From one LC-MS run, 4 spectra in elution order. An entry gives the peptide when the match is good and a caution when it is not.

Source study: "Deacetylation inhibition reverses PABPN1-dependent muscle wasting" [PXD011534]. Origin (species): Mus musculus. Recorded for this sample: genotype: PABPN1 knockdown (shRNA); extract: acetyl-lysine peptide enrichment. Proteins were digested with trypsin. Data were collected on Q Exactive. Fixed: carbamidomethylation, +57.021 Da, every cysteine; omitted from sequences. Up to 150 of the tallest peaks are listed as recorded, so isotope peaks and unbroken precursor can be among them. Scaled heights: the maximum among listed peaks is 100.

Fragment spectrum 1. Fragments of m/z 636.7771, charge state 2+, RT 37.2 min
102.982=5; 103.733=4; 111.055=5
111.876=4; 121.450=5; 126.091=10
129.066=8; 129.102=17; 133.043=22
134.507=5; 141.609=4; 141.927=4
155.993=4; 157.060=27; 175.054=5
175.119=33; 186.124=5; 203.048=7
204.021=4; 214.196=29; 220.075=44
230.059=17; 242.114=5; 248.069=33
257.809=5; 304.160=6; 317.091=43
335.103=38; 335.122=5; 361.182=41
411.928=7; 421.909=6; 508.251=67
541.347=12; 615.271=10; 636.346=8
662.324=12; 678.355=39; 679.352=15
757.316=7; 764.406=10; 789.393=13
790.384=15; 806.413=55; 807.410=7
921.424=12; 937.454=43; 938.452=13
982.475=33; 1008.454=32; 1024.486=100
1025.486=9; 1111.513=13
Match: CSSMQK[Acetyl]FGER selected as M+1, 99%
PTMs: acetylation on K6; Explained intensity: 66%; Neutral mass: 1271.540 Da (M+1 peak)
Identified fragments: 126.091 -> K(ac)-NH3 immonium | 133.043 -> a1 | 175.119 -> y1 | 220.075 -> a2 | 230.059 -> b2-H2O | 248.069 -> b2 | 304.160 -> y2 | 317.091 -> b3-H2O | 335.103 -> b3 | 361.182 -> y3 | 508.251 -> y4 | 678.355 -> y5 | 789.393 -> y6-NH3 | 806.413 -> y6 | 807.410 -> y6 iso1 | 937.454 -> y7 | 938.452 -> y7 iso1 | 1024.486 -> y8 | 1025.486 -> y8 iso1 | 1111.513 -> y9

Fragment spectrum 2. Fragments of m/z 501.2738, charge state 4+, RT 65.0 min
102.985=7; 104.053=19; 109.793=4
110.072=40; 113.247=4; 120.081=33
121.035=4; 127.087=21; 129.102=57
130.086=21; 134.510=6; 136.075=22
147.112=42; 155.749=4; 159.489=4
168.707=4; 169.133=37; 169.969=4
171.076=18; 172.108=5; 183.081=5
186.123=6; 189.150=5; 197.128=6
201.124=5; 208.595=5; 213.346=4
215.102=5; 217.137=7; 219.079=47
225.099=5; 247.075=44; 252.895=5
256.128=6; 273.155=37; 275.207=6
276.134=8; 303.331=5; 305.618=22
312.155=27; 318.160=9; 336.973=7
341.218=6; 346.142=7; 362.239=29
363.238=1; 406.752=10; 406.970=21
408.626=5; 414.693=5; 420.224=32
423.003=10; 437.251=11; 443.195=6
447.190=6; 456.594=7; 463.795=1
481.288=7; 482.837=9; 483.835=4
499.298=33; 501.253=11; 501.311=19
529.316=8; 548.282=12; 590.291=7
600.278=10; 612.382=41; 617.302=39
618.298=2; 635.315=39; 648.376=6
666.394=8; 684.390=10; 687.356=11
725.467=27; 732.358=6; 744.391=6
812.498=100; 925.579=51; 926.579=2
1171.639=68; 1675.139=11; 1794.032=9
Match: TK[Carbamyl]FQSPVDMLSILHSKK, 55%; alternatively [Carbamyl]-TKFQSPVDMLSILHSKK, 30%
Neutral mass: 2001.066 Da
Identified fragments, assuming the first: 104.053 -> M immonium | 110.072 -> H immonium | 120.081 -> F immonium | 129.102 -> y1-H2O | 130.086 -> y1-NH3 | 147.112 -> y1 | 169.133 -> int(PV-CO) | 197.128 -> int(PV) | 201.124 -> int(LS) | 215.102 -> int(VD) | 219.079 -> int(DM-CO) | 225.099 -> int(HS) | 247.075 -> int(DM) | 256.128 -> b2-NH3 | 273.155 -> b2 | 275.207 -> y2 | 276.134 -> int(FQ) | 312.155 -> int(PVD) | 318.160 -> b5++ | 346.142 -> int(VDM) | 362.239 -> y3 | 363.238 -> y6++ | 406.752 -> y7++ | 420.224 -> b3 | 443.195 -> int(PVDM) | 447.190 -> int(DMLS) | 456.594 -> y12+++ | 481.288 -> y4-H2O | 499.298 -> y4 | 548.282 -> b4 | 612.382 -> y5 | 617.302 -> b5-H2O | 635.315 -> b5 | 684.390 -> y12++ | 725.467 -> y6 | 812.498 -> y7 | 925.579 -> y8 | 926.579 -> y8 iso1 | 1171.639 -> y10

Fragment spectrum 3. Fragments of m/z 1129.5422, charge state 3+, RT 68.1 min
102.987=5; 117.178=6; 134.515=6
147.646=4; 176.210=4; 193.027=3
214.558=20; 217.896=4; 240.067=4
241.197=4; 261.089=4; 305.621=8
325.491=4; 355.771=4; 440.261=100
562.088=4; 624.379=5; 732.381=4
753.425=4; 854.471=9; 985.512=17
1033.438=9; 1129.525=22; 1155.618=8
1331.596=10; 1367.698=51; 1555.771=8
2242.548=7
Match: MESWDREVK[Acetyl]QLQEETSPDGIMTEALPPAR selected as M+1, 90%
PTMs: acetylation on K9; Explained intensity: 67%; Neutral mass: 3385.605 Da (M+1 peak)
Identified fragments: 261.089 -> b2 | 440.261 -> y4 | 624.379 -> y6 | 753.425 -> y7 | 854.471 -> y8 | 985.512 -> y9 | 1033.438 -> b8 | 1155.618 -> y11 | 1331.596 -> b10 | 1367.698 -> y13 | 1555.771 -> y15

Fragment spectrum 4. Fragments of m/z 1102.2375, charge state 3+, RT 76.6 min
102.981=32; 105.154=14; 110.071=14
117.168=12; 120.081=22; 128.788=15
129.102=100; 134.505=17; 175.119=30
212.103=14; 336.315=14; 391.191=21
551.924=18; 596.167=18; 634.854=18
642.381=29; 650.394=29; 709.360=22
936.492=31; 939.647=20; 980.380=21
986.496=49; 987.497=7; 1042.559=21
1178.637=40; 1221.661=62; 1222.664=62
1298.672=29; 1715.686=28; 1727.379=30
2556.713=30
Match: DGKPLKDSPNIQTSFLDNIATLNIFK[Carbamyl]TDR, 40%
Neutral mass: 3303.691 Da
Identified fragments: 120.081 -> F immonium | 175.119 -> y1 | 391.191 -> y3 | 709.360 -> y5 | 936.492 -> y7 | 1221.661 -> y10 | 1222.664 -> y10 iso1 | 1298.672 -> b24++